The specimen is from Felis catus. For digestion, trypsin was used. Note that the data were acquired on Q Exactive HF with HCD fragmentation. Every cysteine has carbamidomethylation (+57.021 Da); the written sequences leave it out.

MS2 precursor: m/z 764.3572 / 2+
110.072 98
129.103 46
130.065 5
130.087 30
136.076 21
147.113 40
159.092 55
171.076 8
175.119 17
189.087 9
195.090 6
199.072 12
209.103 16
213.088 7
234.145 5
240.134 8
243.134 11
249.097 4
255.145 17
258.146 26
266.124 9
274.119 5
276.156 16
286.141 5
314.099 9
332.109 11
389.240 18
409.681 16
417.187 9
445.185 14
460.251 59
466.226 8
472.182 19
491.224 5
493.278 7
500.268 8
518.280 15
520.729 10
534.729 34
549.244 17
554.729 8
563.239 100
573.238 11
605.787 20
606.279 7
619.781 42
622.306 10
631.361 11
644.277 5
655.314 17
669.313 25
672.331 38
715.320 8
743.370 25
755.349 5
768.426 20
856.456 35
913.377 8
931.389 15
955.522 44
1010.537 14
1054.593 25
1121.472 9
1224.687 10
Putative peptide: ESDWNQHLELEK (prob. 99%)
PTMs: none
Molecular formula: C66H98N18O24
Calculated monoisotopic mass: 1526.7001 Da
Mass error: -0.2 ppm
Matched intensity: 37%
Bond coverage: 8 of 11
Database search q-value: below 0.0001
Neutral mass: 1526.700 Da
Ions assigned: y1 (147.113); y2 (276.156); y3 (389.240); y4 (518.280); y5 (631.361); y6 (768.426); y8 (1010.537); b3 (332.109); y1-H2O (129.103); y1-NH3 (130.087); y2-H2O (258.146); y4-H2O (500.268); b2-H2O (199.072); b3-H2O (314.099); b9-H2O (1121.472); a2 (189.087); precursor-H2O 2+ (755.349); int(HLEL) (493.278); imm(H) (110.072); imm(W) (159.092)